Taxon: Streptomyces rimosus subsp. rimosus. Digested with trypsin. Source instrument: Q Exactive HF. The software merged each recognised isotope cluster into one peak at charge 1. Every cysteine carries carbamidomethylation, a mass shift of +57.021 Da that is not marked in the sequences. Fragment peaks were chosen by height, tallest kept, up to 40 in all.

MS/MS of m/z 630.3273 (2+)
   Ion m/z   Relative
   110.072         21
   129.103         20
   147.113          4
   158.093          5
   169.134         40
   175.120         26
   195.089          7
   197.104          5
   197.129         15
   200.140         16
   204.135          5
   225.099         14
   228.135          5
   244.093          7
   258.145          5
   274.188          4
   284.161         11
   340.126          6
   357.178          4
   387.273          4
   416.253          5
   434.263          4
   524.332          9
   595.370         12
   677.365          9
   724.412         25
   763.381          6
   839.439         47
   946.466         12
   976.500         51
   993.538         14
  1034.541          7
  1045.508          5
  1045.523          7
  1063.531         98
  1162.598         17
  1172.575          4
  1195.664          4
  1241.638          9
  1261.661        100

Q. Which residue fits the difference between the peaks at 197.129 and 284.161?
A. Peak-to-peak difference 87.032; matches serine (S), residue mass 87.032.

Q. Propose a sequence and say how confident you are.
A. {"PVSHDEAHLVR": "99%"}

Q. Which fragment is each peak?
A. 110.072 H immonium | 158.093 y(1)-17 | 169.134 a(2) | 175.120 y(1) | 197.104 int. SH-28 | 197.129 b(2) | 225.099 int. SH | 274.188 y(2) | 284.161 b(3) | 340.126 int. SHD | 387.273 y(3) | 524.332 y(4) | 595.370 y(5) | 724.412 y(6) | 839.439 y(7) | 976.500 y(8) | 1045.523 y(9)-18 | 1063.531 y(9) | 1162.598 y(10)

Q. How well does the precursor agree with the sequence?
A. The deviation from the calculated m/z of 630.3282 is -1.4 ppm.

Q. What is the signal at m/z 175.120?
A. What appears at m/z 175.120 is y(1), namely the last residue (R), charge 1+.

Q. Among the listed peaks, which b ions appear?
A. b2 and b3.

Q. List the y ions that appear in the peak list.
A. y1, y2, y3, y4, y5, y6, y7, y8, y9 and y10.